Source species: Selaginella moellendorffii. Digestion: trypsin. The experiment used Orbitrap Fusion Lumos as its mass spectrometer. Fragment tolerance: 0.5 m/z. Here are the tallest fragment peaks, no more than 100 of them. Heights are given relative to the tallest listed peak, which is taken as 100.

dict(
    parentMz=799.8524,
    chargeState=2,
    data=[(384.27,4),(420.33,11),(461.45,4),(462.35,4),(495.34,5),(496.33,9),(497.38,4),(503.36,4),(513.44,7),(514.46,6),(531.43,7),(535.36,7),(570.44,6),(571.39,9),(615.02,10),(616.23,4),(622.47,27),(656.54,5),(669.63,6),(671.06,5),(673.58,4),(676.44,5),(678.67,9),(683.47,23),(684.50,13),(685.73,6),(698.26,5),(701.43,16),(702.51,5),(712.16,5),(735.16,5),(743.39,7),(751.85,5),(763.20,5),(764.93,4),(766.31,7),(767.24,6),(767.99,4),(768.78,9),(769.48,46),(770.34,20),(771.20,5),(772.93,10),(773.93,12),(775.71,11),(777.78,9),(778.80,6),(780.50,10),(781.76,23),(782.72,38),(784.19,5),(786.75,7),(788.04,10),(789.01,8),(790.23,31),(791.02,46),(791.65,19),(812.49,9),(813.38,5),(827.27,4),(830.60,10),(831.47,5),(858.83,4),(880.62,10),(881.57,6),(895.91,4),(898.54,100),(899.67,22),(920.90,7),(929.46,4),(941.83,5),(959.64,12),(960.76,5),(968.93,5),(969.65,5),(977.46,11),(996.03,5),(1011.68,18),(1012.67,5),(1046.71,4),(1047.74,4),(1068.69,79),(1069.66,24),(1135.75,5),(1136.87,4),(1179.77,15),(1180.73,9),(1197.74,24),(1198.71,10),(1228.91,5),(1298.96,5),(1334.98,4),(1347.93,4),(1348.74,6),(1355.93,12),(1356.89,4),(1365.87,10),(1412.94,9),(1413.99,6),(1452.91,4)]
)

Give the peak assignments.
ion	m/z
y_8	898.54
y_10	1068.69
y_7	769.48
p-H2O++	791.02
y_6	622.47
y_11	1197.74
y_10 isotope	1069.66
b_7-H2O	683.47
y_8 isotope	899.67
y_7 isotope	770.34
y_9	1011.68
b_7	701.43
b_11	1179.77
b_7-H2O isotope	684.50
y_13	1355.93
b_9-H2O	959.64
y_4	420.33
y_11 isotope	1198.71
b_13	1365.87
y_8-H2O	880.62
b_8	830.60
b_6-NH3	571.39
b_8-H2O	812.49
y_14	1412.94
y_13++	678.67
b_5-H2O	513.44
y_5	535.36
b_5	531.43
y_14 isotope	1413.99
b_6-H2O	570.44
b_7 isotope	702.51
b_8-H2O isotope	813.38
y_9 isotope	1012.67
b_9-H2O isotope	960.76
b_8 isotope	831.47
b_4-H2O	384.27
b_10-H2O	1046.71
y_13 isotope	1356.89
b_14	1452.91
a_5	503.36

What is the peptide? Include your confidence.
1) WGGTEGIEFSDGESK: almost certain, 99%